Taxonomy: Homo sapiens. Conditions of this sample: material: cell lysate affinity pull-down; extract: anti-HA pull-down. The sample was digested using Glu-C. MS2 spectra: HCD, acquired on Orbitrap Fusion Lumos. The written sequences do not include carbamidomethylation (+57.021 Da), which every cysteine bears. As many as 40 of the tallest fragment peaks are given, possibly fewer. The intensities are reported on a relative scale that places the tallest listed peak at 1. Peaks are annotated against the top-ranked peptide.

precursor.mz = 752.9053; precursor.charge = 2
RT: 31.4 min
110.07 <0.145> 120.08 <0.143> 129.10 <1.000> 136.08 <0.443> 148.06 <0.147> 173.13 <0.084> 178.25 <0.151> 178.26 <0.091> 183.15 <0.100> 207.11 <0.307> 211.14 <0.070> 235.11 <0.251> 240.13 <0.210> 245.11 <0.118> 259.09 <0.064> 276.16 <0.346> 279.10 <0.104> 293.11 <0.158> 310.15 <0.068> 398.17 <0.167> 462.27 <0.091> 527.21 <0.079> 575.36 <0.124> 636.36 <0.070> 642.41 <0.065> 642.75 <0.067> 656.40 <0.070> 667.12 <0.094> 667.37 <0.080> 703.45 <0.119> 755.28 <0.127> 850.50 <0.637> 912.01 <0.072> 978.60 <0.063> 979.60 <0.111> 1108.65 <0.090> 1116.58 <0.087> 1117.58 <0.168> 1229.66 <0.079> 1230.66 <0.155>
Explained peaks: y1 +E at 148.06 | y2 +K at 276.16 | y6 at 656.40 | y8 +PP at 850.50 | y9 +K at 978.60 | b2 +SF at 235.11 | b3 +Y at 398.17 | b4 +E at 527.21 | b10 at 1116.58 | b11 +I at 1229.66 | a2 at 207.11 | int. YE at 293.11 | int. PPPGL at 462.27 | int. PPPGLI at 575.36 | immonium F at 120.08 | immonium Y at 136.08
Interpretation: SFYEKPPPGLIKE
Probability: 0.99
Modified residues: none | Chemical formula: C72H109N15O20 | Calculated mass: 1503.7973 Da | Precursor error: -0.9 ppm | Intensity explained: 48% | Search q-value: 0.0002 | Protein's organism: Homo sapiens